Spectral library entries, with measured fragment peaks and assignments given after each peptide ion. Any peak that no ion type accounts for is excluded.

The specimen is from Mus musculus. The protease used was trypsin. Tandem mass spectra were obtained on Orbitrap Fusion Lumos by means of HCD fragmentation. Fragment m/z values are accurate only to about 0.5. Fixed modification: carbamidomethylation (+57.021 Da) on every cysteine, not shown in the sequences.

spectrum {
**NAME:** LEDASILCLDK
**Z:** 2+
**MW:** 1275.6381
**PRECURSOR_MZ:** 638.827
# mass | I(rel) | label
129.20 | 17 | y1-H2O
147.26 | 21 | y1
215.30 | 100 | a2
243.26 | 83 | b2
262.41 | 18 | y2
358.41 | 48 | b3
401.38 | 19 | a4
429.30 | 16 | b4
516.41 | 20 | b5
535.32 | 44 | y4
582.51 | 55 | y10^2
611.41 | 18 | b6-H2O
629.18 | 23 | b6
630.23 | 58 | precursor-H2O^2
648.34 | 52 | y5
761.59 | 25 | y6
848.26 | 16 | y7
1034.48 | 26 | y9
1163.49 | 20 | y10
}
Reliability: 99%

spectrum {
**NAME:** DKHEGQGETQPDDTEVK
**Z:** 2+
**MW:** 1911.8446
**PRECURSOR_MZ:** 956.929
# mass | I(rel) | label
110.12 | 31 | immonium H
129.19 | 31 | y1-H2O
147.32 | 32 | y1
226.32 | 29 | b2-H2O
244.35 | 19 | b2
246.37 | 65 | y2
353.35 | 10 | a3
357.32 | 13 | y3-H2O
363.31 | 73 | b3-H2O
375.37 | 15 | y3
381.18 | 26 | b3
476.28 | 100 | y4
477.23 | 15 | y4 M+1
492.48 | 16 | b4-H2O
510.21 | 56 | b4
591.45 | 78 | y5
592.32 | 16 | y5 M+1
610.04 | 20 | y11^2
695.45 | 62 | b6
696.41 | 11 | b6 M+1
706.22 | 23 | y6
707.20 | 11 | y6 M+1
770.11 | 13 | b14^2
803.38 | 76 | y7
804.36 | 21 | y7 M+1
1110.64 | 27 | b10
}
Reliability: 99%

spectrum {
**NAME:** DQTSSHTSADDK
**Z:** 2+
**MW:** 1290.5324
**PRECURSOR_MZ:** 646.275
# mass | I(rel) | label
227.15 | 11 | b2-NH3
244.21 | 45 | b2
262.09 | 54 | y2
345.08 | 17 | b3
387.26 | 9 | y7^2
535.08 | 15 | y5
589.06 | 42 | y11^2
636.46 | 27 | y6
637.53 | 100 | precursor-H2O^2
}
Reliability: 99%

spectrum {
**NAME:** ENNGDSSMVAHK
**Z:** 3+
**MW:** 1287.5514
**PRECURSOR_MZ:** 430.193
# mass | I(rel) | label
110.24 | 52 | immonium H
147.25 | 100 | y1
338.22 | 36 | y3-NH3
380.42 | 63 | y7^2
438.00 | 55 | y8^2
454.18 | 65 | y4
466.23 | 46 | y9^2
585.30 | 64 | y5
}
Reliability: 99%